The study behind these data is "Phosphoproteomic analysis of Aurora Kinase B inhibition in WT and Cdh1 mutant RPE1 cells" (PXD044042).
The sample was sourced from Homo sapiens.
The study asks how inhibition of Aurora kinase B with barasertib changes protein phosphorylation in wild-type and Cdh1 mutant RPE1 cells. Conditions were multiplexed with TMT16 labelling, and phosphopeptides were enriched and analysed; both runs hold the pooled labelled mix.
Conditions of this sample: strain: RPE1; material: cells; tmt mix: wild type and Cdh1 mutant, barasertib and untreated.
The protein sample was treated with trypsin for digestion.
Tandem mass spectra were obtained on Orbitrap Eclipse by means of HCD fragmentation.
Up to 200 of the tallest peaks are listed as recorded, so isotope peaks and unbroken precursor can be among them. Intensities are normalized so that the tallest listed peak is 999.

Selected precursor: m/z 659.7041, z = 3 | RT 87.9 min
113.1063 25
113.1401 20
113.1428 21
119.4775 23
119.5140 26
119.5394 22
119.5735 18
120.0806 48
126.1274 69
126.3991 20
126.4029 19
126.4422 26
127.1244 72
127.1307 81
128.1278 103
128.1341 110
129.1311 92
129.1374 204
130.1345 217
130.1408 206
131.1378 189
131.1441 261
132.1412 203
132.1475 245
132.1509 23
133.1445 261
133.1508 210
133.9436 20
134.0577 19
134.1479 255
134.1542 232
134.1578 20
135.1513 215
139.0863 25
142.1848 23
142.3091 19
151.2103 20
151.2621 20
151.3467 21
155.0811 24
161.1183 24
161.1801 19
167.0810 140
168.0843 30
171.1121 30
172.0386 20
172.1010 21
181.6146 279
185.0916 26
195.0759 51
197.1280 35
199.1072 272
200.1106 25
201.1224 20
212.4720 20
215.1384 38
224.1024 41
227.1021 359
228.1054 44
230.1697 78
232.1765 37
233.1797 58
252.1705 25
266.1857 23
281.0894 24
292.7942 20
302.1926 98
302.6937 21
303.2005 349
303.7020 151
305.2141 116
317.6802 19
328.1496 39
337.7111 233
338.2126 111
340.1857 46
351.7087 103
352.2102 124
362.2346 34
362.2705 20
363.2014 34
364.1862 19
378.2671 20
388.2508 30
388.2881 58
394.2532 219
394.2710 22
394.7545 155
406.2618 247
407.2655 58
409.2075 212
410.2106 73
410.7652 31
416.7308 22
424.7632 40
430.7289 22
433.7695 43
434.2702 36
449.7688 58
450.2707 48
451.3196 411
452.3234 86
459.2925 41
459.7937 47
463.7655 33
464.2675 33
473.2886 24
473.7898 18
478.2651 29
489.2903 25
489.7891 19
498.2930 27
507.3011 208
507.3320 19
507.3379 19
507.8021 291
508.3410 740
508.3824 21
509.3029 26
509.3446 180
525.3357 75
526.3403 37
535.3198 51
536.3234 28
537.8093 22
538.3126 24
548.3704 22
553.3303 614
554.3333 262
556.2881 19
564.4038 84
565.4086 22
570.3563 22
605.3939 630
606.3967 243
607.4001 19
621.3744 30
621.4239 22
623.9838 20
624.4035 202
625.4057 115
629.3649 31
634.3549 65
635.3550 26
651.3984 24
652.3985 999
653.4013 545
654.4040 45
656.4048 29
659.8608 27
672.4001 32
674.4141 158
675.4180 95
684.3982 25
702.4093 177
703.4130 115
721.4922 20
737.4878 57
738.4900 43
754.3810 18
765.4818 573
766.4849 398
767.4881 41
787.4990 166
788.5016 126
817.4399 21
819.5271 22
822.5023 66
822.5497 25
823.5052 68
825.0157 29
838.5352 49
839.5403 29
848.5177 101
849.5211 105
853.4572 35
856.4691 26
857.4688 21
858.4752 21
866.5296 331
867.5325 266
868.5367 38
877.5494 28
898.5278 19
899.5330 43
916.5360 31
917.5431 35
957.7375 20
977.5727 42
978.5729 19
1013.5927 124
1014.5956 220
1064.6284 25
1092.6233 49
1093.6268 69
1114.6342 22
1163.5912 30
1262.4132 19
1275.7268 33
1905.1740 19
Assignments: 451.3196 is y1; 508.3410 is y2; 605.3939 is y3; 303.2005 is y3++; 556.2881 is y7++; 406.2618 is b1; 553.3303 is b2; 652.3985 is b3; 765.4818 is b4; 866.5296 is b5; 1092.6233 is b7; 674.4141 is y4-H3PO4; 754.3810 is y4-H2O; 337.7111 is y4-H3PO4++; 787.4990 is y5-H3PO4; 394.2532 is y5-H3PO4++; 916.5360 is y6-H3PO4; 1013.5927 is y7-H3PO4; 507.3011 is y7-H3PO4++; 1114.6342 is y8-H3PO4; 535.3198 is b2-H2O; 848.5177 is b5-H2O; 378.2671 is a1; 525.3357 is a2; 624.4035 is a3; 737.4878 is a4; 838.5352 is a5; 1064.6284 is a7; 155.0811 is int. PG; 171.1121 is int. TP-CO; 197.1280 is int. LT-H2O; 199.1072 is int. TP; 215.1384 is int. LT; 227.1021 is int. PE; 281.0894 is int. LS(ph); 328.1496 is int. TPE; 340.1857 is int. PEL; 120.0806 is imm F; 305.2141 is cleaved tag; 126.1274 is reporter ion; 127.1244 is reporter ion; 127.1307 is reporter ion; 128.1278 is reporter ion; 128.1341 is reporter ion; 129.1311 is reporter ion; 129.1374 is reporter ion; 130.1345 is reporter ion; 130.1408 is reporter ion; 131.1378 is reporter ion; 131.1441 is reporter ion; 132.1412 is reporter ion; 132.1475 is reporter ion; 132.1509 is reporter ion; 133.1445 is reporter ion; 133.1508 is reporter ion; 134.1479 is reporter ion; 134.1542 is reporter ion; 134.1578 is reporter ion; 135.1513 is reporter ion; 200.1106 is int. TP isotope; 228.1054 is int. PE isotope; 303.7020 is y3++ isotope; 338.2126 is y4-H3PO4++ isotope; 394.7545 is y5-H3PO4++ isotope; 407.2655 is b1 isotope; 452.3234 is y1 isotope; 509.3446 is y2 isotope; 526.3403 is a2 isotope; 536.3234 is b2-H2O isotope; 554.3333 is b2 isotope; 606.3967 is y3 isotope; 607.4001 is y3 2nd isotope; 625.4057 is a3 isotope; 653.4013 is b3 isotope; 654.4040 is b3 2nd isotope; 675.4180 is y4-H3PO4 isotope; 738.4900 is a4 isotope; 766.4849 is b4 isotope; 767.4881 is b4 2nd isotope; 788.5016 is y5-H3PO4 isotope; 839.5403 is a5 isotope; 849.5211 is b5-H2O isotope; 867.5325 is b5 isotope; 868.5367 is b5 2nd isotope; 917.5431 is y6-H3PO4 isotope
Candidate sequences:
1) (tmtpro)-TFVLTPELS(ph)PGK(tmtpro) - near certain
Modified residues: a TMTpro tag on the N-terminus, phosphorylation on S9 and a TMTpro tag on K12 | Monoisotopic mass: 1976.0881 Da | Precursor mass error: +1.2 ppm | Matched intensity: 75% | Bonds covered: 9 of 11 | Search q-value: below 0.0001 | Protein match: Mdm2-binding protein (MTBP, Q96DY7) | Residues: 631-642 | Protein's organism: Homo sapiens | Observed mass: 1976.090 Da